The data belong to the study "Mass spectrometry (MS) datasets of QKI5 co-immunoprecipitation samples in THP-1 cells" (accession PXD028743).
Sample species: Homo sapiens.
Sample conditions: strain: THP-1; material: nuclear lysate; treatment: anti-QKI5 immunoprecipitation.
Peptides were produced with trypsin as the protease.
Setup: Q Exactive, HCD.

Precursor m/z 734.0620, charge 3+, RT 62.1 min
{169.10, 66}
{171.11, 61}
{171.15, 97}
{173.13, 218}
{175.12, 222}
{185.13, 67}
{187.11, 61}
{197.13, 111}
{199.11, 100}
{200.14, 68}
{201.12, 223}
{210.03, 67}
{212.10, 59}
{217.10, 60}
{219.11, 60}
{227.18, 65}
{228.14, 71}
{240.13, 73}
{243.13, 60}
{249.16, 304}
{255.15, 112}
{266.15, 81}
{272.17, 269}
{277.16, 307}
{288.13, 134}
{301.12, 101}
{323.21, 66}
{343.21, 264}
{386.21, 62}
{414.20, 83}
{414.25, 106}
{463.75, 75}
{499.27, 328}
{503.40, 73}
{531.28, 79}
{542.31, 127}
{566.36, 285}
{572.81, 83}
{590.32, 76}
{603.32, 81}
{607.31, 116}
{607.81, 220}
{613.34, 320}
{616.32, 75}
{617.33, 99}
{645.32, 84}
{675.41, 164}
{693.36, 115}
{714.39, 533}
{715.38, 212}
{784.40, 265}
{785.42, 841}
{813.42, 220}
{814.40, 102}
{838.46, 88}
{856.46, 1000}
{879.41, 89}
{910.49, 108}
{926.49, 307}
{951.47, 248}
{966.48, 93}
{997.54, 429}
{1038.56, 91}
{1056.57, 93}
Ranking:
- DANIKSP(+15.99)ALAFSLAATAQAAPR (0.55)
Annotation:
{169.10, 66} [internal AP]
{171.11, 61} [?]
{171.15, 97} [?]
{173.13, 218} [internal SL-CO]
{175.12, 222} [y1]
{185.13, 67} [internal AL]
{187.11, 61} [?]
{197.13, 111} [?]
{199.11, 100} [?]
{200.14, 68} [internal NI-CO]
{201.12, 223} [internal SL]
{210.03, 67} [?]
{212.10, 59} [?]
{217.10, 60} [?]
{219.11, 60} [internal AF]
{227.18, 65} [?]
{228.14, 71} [internal NI]
{240.13, 73} [internal AAP]
{243.13, 60} [?]
{249.16, 304} [?]
{255.15, 112} [y2-NH3]
{266.15, 81} [?]
{272.17, 269} [y2]
{277.16, 307} [?]
{288.13, 134} [?]
{301.12, 101} [b3]
{323.21, 66} [?]
{343.21, 264} [y3]
{386.21, 62} [a4]
{414.20, 83} [b4]
{414.25, 106} [y4]
{463.75, 75} [b9++]
{499.27, 328} [b10++]
{503.40, 73} [?]
{531.28, 79} [?]
{542.31, 127} [y5]
{566.36, 285} [?]
{572.81, 83} [b11++]
{590.32, 76} [?]
{603.32, 81} [internal P(+15.99)ALAFS]
{607.31, 116} [b12-H2O++]
{607.81, 220} [b12-NH3++]
{613.34, 320} [y6]
{616.32, 75} [b12++]
{617.33, 99} [?]
{645.32, 84} [?]
{675.41, 164} [?]
{693.36, 115} [?]
{714.39, 533} [y7]
{715.38, 212} [?]
{784.40, 265} [?]
{785.42, 841} [y8]
{813.42, 220} [b8]
{814.40, 102} [?]
{838.46, 88} [y9-H2O]
{856.46, 1000} [y9]
{879.41, 89} [?]
{910.49, 108} [?]
{926.49, 307} [b9]
{951.47, 248} [?]
{966.48, 93} [?]
{997.54, 429} [b10]
{1038.56, 91} [y11-H2O]
{1056.57, 93} [y11]